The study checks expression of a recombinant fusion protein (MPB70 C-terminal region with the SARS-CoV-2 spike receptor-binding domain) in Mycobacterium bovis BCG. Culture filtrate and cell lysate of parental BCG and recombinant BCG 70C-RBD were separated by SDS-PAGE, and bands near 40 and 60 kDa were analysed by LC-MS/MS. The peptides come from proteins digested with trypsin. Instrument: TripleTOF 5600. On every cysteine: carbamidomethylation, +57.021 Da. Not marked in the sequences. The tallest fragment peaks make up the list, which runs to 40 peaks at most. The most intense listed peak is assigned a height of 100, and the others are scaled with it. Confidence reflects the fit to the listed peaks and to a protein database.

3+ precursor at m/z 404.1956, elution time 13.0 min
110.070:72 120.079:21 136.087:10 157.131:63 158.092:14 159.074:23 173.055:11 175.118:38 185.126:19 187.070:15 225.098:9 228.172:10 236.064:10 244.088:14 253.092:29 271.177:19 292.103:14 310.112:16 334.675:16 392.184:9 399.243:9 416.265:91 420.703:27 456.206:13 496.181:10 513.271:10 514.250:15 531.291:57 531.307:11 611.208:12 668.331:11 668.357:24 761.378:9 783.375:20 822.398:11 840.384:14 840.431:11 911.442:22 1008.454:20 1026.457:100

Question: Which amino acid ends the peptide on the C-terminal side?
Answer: Arginine, written R.

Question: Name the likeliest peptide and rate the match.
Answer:
#1 ALDAGDHDGALR: 90%

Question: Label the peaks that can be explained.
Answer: imm H (110.070) | a2 (157.131) | y1-NH3 (158.092) | int(DA-CO) (159.074) | int(GD) (173.055) | y1 (175.118) | b2 (185.126) | int(DA) (187.070) | int(DH-CO) (225.098) | int(DH) (253.092) | y2-NH3 (271.177) | int(GDH) (310.112) | y6 2+ (334.675) | y7 2+ (392.184) | y4-NH3 (399.243) | y4 (416.265) | y8 2+ (420.703) | y5-H2O (513.271) | y5 (531.291) | y6 (668.357) | y7 (783.375) | y8-H2O (822.398) | y8 (840.384) | y9 (911.442) | y10-H2O (1008.454) | y10 (1026.457)

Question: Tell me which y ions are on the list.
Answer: y1, y4, y5, y6, y7, y8, y9 and y10.

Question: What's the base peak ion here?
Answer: Ion: y10. m/z: 1026.457. Corresponds to the last 10 residues (DAGDHDGALR), charge 1+.

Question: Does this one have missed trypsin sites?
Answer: No.

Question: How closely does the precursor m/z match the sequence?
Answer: The calculated m/z equals 404.1985; accordingly, the error equals -7.3 ppm.